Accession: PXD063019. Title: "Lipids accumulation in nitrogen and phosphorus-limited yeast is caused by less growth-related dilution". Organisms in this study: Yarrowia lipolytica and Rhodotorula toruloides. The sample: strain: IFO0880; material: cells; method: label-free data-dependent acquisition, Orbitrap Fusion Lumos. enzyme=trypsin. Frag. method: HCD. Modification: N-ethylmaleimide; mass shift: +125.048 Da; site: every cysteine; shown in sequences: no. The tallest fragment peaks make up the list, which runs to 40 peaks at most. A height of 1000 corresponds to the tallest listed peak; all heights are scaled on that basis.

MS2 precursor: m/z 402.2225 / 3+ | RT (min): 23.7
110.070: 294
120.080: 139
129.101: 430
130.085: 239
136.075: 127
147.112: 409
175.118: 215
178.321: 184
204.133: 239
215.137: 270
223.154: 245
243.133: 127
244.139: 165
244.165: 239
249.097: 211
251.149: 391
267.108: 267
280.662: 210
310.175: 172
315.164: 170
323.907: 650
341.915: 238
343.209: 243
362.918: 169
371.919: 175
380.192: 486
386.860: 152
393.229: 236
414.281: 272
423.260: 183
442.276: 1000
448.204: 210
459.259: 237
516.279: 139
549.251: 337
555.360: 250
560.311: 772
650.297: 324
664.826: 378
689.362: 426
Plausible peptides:
1. SRVVITTDEGK (99%)
PTMs: none | Molecular formula: C50H89N15O19 | Intensity explained: 37% | Residues whose order the peaks leave open: S1-R2, D8-E9
Annotation: {"147.112": "y1 +K", "204.133": "y2 +G", "448.204": "y4 +DE", "549.251": "y5 +T", "650.297": "y6 +T", "244.139": "b2 +SR", "343.209": "b3 +V", "442.276": "b4 +V", "555.360": "b5 +I", "129.101": "y1-H2O", "130.085": "y1-NH3", "315.164": "y3-H2O", "414.281": "a4"}